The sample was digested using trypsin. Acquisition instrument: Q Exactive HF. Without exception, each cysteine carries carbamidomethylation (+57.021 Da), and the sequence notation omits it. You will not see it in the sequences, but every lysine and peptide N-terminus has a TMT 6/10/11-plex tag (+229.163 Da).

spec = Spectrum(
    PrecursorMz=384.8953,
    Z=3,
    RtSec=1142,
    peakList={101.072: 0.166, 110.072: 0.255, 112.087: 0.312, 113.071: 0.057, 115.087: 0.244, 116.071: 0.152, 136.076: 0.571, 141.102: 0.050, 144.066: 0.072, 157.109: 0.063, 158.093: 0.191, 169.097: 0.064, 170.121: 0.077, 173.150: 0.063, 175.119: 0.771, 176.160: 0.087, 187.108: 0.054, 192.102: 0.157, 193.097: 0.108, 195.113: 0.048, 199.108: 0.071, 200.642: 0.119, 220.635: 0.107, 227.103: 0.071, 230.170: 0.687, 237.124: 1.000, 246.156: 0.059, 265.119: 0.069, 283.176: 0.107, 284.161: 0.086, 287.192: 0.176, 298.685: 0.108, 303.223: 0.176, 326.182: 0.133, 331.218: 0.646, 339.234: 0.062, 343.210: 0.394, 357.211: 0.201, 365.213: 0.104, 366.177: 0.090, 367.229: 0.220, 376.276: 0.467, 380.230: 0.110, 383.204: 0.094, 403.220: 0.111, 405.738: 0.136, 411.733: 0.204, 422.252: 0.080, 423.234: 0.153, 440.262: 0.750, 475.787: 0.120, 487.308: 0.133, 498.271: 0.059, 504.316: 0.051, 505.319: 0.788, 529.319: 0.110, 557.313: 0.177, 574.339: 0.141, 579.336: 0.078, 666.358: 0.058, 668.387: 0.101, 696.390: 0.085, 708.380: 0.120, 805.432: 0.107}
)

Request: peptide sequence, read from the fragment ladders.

The neutral mass is 1151.664 Da for the 3+ precursor at m/z 384.8953.

Start at 19.018 (water plus a proton) and follow the y series from the C-terminus:
y1 175.119: +156.101 = R
y2 246.156: +71.037 = A
y3 343.210: +97.054 = P
y4 440.262: +97.052 = P
Between the last y ion and the whole peptide (MH+): 712.41 = a gap that this step does not resolve

b series, N-terminal end first, starting from the mass of a proton (1.007):
b1 331.218: +330.211 = T with the terminal +229.16
b3 557.313: +226.095 = possibly E + P (order not shown)

Across the two ladders, b 557.313 to the complement of y 440.262: 156.10 = R

These steps get as far as T[226.095]RPPAR, leaving the gaps open.

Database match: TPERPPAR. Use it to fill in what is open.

PE accounts for the 226.095 gap (calc. 226.095).
Total: 1151.661 Da calculated, 1151.664 Da from the precursor.

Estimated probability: 0.99
Peak annotations: 112.087 (imm R-NH3), 157.109 (y1-H2O), 158.093 (y1-NH3), 175.119 (y1), 220.635 (y4(2+)), 230.170 (tag ion), 246.156 (y2), 298.685 (y5(2+)), 303.223 (a1), 326.182 (y3-NH3), 331.218 (b1), 343.210 (y3), 357.211 (b4(2+)), 383.204 (internal PER), 403.220 (y7-NH3(2+)), 405.738 (b5(2+)), 411.733 (y7(2+)), 422.252 (y4-H2O), 423.234 (y4-NH3), 440.262 (y4), 529.319 (a3), 557.313 (b3), 579.336 (y5-NH3), 696.390 (b4-NH3), 708.380 (y6-NH3), 805.432 (y7-NH3)